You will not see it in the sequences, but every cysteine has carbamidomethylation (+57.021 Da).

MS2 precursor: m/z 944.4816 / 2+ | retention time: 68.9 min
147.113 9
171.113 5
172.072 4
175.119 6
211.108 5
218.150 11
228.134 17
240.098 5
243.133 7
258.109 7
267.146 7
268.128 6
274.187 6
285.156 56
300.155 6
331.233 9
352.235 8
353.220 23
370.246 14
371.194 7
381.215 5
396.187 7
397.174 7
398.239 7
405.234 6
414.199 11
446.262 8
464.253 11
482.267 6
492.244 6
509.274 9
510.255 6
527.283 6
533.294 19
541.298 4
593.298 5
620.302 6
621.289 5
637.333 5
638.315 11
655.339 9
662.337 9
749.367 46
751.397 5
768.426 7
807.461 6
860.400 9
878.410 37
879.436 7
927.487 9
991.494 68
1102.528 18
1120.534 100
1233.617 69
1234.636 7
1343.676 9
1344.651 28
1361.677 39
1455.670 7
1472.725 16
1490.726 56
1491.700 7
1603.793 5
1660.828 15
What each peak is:
147.11: y1
171.11: int(GL)
172.07: int(NG)
211.11: b2-NH3
218.15: y2
228.13: b2
240.10: int(EQ-H2O)
243.13: int(LE)
258.11: int(EQ)
267.15: b3-H2O
268.13: b3-NH3
285.16: b3
300.16: int(GLE)
331.23: y3
370.25: a4
371.19: int(LEQ)
381.22: b4-NH3
398.24: b4
414.20: int(NGLE)
446.26: y4
509.27: b5-H2O
510.26: b5-NH3
527.28: b5
533.29: y5
637.33: b6-H2O
638.32: b6-NH3
655.34: b6
662.34: y6
749.37: y7
751.40: b7-NH3
768.43: b7
860.40: y8-H2O
878.41: y8
991.49: y9
1102.53: y10-H2O
1120.53: y10
1233.62: y11
1343.68: y12-H2O
1344.65: y12-NH3
1361.68: y12
1472.73: y13-H2O
1490.73: y13
1603.79: y14
1660.83: y15
Candidate sequences:
- LNGLEQLELESESDLAK	confident
Molecular formula: C80H134N20O32
Precursor mass error: +0.7 ppm
Intensity explained: 85%
Cleavages seen: 15 of 16
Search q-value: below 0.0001
Protein's organism: Sordaria macrospora
Order not fixed by the main ion series: L1-N2

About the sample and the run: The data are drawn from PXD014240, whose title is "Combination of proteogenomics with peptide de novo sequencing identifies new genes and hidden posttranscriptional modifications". The biological material was derived from Sordaria macrospora. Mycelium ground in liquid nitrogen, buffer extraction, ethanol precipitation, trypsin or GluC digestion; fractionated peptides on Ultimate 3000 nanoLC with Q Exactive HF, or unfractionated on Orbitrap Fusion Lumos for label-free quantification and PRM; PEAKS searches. Experimental condition: strain: R19027 (wild type); genotype: wild type; genome: PRJNA391581; material: mycelium; time: 7 days; medium: BMM liquid medium; method: trypsin digestion, pH 8. The enzyme used for digestion was trypsin.